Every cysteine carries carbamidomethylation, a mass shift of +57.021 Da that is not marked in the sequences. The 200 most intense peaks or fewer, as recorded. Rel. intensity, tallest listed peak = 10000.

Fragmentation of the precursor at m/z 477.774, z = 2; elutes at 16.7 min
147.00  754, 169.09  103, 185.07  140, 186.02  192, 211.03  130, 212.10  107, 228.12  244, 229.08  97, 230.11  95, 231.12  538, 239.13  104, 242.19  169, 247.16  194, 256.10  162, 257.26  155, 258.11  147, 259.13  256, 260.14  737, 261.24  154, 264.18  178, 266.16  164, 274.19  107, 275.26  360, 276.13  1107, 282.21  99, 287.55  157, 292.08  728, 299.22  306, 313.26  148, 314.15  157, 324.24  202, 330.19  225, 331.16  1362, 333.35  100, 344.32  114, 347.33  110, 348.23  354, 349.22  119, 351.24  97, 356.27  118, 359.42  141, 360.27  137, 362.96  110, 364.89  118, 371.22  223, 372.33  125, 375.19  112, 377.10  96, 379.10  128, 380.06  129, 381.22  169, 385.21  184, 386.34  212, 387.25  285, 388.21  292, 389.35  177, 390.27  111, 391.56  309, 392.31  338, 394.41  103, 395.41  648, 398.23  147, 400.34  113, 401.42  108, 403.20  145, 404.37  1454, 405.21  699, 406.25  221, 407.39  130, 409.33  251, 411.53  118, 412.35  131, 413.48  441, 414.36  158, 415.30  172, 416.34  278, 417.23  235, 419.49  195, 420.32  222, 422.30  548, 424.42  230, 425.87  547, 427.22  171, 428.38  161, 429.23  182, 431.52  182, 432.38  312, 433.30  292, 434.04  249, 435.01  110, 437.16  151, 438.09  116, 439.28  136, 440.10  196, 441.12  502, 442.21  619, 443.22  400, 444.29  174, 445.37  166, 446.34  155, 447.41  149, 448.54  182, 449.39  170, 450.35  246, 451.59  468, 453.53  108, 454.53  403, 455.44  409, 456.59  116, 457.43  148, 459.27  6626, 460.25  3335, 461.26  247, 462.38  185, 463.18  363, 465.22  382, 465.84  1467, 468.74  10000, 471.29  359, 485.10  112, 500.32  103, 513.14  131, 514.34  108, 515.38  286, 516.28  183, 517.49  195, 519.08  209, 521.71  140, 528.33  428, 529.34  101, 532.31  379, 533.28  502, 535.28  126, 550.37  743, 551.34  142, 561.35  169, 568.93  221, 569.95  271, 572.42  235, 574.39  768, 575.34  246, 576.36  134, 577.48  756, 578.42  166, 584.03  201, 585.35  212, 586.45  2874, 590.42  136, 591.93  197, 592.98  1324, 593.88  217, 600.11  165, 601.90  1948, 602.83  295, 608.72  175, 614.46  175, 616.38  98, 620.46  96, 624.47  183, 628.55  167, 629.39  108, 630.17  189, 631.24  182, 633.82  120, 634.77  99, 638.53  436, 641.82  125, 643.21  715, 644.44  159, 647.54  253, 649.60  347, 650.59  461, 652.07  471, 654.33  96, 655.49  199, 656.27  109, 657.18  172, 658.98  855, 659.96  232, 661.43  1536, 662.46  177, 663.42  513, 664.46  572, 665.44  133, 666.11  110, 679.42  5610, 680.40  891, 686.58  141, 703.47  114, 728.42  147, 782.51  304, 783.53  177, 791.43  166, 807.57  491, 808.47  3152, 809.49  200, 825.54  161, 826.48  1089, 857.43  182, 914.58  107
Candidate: FKEQFKK
Posterior probability: 99%
PTMs: none; Theoretical neutral mass: 953.5335 Da; Intensity explained: 33%; Protein's organism: Staphylococcus aureus; Residues the ladder does not order: none
Assignments:
- b2-NH3, 259.13
- y2, 275.26
- b2, 276.13
- b3-H2O, 387.25
- b3-NH3, 388.21
- y6++ or y3-H2O, 404.37
- y3, 422.30
- precursor-H2O++, 468.74
- b4-H2O, 515.38
- b4, 533.28
- y4, 550.37
- y4 isotope, 551.34
- y5-H2O, 661.43
- y5-H2O isotope, 662.46
- b5-NH3, 663.42
- y5, 679.42
- b5, 680.40
- y6, 807.57
- b6, 808.47
- b6 isotope, 809.49

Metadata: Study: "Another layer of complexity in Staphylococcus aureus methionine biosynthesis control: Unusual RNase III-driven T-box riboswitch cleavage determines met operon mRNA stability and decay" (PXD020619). Source organism: Staphylococcus aureus subsp. aureus str. Newman. The proteins had been digested by trypsin. Peptide fragmentation: CID. Fragment masses are of low resolution, good to about 0.5 m/z.